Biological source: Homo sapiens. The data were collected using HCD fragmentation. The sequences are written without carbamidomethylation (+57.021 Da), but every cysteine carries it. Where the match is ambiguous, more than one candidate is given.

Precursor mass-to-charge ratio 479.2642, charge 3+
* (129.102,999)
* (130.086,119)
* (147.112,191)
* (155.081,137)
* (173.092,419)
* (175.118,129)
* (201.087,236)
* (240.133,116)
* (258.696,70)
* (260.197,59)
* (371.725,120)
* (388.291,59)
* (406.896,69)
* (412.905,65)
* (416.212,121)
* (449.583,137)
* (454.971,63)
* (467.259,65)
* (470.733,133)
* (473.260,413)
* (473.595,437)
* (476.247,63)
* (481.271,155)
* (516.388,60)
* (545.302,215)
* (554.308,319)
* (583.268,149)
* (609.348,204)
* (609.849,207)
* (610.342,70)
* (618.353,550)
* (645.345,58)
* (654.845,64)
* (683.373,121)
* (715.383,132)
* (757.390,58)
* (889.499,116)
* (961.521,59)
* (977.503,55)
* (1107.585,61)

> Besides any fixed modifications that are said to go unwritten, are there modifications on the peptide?
No, nothing to report.

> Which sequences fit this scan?
  AEKFAEEDKKLK 99%

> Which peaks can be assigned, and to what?
y1-H2O: 129.102
y1-NH3: 130.086
y1: 147.112
a2: 173.092
b2: 201.087
y4++: 258.696
y2: 260.197
y6-H2O++: 371.725
y3: 388.291
parent-H2O+++: 473.260
parent-NH3+++: 473.595
b4: 476.247
y4: 516.388
y9-H2O++: 545.302
y9++: 554.308
y10-H2O++: 609.348
y10-NH3++: 609.849
y10++: 618.353
b11++: 645.345
y7: 889.499

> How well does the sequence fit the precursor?
Calc. m/z 479.2646, error -0.7 ppm.

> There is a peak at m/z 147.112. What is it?
The ion observed at m/z 147.112 is y1. It represents the last residue (K), charge 1+.